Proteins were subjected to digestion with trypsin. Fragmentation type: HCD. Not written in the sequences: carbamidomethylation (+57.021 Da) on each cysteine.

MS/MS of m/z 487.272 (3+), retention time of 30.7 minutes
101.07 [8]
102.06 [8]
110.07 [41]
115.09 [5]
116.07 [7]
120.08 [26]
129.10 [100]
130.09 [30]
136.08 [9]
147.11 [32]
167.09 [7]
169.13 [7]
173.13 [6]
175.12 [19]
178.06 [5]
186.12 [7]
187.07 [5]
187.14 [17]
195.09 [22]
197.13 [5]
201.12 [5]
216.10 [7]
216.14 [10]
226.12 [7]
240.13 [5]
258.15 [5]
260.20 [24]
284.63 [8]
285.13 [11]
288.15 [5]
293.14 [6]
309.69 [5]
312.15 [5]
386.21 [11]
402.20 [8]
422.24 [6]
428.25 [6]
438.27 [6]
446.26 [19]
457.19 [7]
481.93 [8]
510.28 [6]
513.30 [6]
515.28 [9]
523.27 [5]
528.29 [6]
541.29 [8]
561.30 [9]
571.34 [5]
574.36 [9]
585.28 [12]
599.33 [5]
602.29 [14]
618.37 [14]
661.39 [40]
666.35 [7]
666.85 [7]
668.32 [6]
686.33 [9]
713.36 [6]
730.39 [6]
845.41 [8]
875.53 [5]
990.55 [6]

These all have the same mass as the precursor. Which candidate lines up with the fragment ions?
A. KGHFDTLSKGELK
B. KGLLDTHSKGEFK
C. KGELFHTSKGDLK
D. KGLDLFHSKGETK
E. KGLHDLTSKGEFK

Option A.

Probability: 0.99
Fragment assignments: {"y1-H2O": 129.10, "H immonium": 110.07, "y6": 661.39, "y1": 147.11, "y1-NH3": 130.09, "F immonium": 120.08, "y2": 260.20, "int. GH": 195.09, "y4": 446.26, "b5": 585.28, "int. HF": 285.13, "int. SK": 216.14, "y5": 574.36, "b6": 686.33, "b5-NH3^2+": 284.63, "int. SKGE": 402.20, "E immonium": 102.06, "b2": 186.12, "y12^2+ iso1": 666.85, "y12^2+": 666.35, "int. GH-CO": 167.09, "int. GHFD": 457.19, "y8^2+": 438.27, "y9": 990.55, "int. LS-CO": 173.13, "b6-H2O": 668.32, "y4-H2O": 428.25, "b5^2+": 293.14, "int. LS": 201.12, "int. GE": 187.07, "y8": 875.53}